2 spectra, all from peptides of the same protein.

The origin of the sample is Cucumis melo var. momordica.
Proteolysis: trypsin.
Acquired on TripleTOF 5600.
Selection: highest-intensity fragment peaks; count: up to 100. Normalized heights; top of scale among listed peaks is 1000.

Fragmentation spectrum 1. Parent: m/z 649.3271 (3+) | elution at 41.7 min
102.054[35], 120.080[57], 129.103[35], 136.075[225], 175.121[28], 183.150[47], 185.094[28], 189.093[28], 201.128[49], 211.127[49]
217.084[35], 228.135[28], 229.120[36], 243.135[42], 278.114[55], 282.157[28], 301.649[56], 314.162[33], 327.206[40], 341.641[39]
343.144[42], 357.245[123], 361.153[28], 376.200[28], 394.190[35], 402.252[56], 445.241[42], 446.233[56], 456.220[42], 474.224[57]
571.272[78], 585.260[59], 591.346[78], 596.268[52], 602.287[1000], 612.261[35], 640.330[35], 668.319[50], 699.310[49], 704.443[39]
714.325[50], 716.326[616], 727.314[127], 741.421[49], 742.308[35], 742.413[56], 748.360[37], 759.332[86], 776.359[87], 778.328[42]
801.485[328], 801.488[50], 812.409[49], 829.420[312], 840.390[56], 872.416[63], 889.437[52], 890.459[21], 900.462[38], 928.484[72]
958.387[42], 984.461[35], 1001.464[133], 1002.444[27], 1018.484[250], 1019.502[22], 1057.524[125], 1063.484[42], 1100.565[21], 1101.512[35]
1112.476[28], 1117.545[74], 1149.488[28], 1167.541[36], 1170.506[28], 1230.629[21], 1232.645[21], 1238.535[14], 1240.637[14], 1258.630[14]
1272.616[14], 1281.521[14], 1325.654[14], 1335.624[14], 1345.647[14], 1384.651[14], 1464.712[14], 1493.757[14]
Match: YNGVDNLLEVLNPESNR
ID confidence: very high
Peak identities:
| m/z | ion |
|---|---|
| 102.05 | immonium E |
| 136.08 | immonium Y |
| 175.12 | y1+ |
| 228.14 | internal-NL |
| 229.12 | internal-EV |
| 243.14 | internal-LE |
| 278.11 | b2+ |
| 301.65 | y5++ |
| 376.20 | y3+ |
| 585.26 | y5-NH3+ |
| 602.29 | y5+ |
| 699.31 | y6-NH3+ |
| 716.33 | y6+ |
| 748.36 | y13-NH3++ |
| 759.33 | b7-NH3+ |
| 776.36 | b7+ |
| 829.42 | y7+ |
| 872.42 | b8-NH3+ |
| 889.44 | b8+ |
| 928.48 | y8+ |
| 1001.46 | b9-NH3+ |
| 1018.48 | b9+ |
| 1057.52 | y9+ |
| 1117.55 | b10+ |
| 1230.63 | b11+ |

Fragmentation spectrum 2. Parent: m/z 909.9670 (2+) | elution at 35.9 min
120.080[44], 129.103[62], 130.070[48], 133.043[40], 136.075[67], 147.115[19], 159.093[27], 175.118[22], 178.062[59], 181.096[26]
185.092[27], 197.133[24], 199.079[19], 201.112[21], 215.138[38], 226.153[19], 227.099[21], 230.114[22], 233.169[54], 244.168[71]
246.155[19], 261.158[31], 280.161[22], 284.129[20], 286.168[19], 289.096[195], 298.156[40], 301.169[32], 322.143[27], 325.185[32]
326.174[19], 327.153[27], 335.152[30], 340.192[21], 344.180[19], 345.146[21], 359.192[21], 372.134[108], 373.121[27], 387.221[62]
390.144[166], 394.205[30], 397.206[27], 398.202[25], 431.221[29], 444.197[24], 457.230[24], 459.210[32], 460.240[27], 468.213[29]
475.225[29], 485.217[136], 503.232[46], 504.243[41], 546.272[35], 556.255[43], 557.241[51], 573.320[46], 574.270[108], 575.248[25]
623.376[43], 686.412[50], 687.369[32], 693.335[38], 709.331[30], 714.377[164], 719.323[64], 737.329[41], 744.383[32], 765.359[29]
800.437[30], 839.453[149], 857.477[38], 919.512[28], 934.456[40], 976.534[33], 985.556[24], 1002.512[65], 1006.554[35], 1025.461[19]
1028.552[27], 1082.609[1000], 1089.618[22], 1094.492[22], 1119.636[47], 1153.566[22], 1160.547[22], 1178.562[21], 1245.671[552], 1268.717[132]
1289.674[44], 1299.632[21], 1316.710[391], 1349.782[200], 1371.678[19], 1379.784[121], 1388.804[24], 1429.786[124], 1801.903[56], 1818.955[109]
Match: C(+57.02)QTLAYPEAVLLTDPK
ID confidence: very high
Peak identities:
| m/z | ion |
|---|---|
| 129.10 | y1-H2O+ |
| 133.04 | a1+ |
| 136.08 | immonium Y |
| 147.12 | y1+ |
| 215.14 | internal-TL |
| 226.15 | y2-H2O+ |
| 230.11 | internal-QT |
| 244.17 | y2+ |
| 289.10 | b2+ |
| 359.19 | y3+ |
| 372.13 | b3-H2O+ |
| 373.12 | b3-NH3+ |
| 390.14 | b3+ |
| 397.21 | internal-PEAV |
| 460.24 | y4+ |
| 485.22 | b4-H2O+ |
| 503.23 | b4+ |
| 546.27 | a5+ |
| 556.26 | b5-H2O+ |
| 557.24 | b5-NH3+ |
| 573.32 | y5+ |
| 574.27 | b5+ |
| 623.38 | internal-PEAVLL |
| 686.41 | y6+ |
| 709.33 | a6+ |
| 719.32 | b6-H2O+ |
| 737.33 | b6+ |
| 985.56 | y9+ |
| 1082.61 | y10+ |
| 1245.67 | y11+ |
| 1316.71 | y12+ |
| 1429.79 | y13+ |

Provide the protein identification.
rhamnogalacturonan endolyase (E5676_scaffold455G005450, A0A5D3E6J1).

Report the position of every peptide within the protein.
YNGVDNLLEVLNPESNR (38-54), CQTLAYPEAVLLTDPK (177-192).

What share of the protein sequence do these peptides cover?
Out of 634 residues, 33; that is 5%.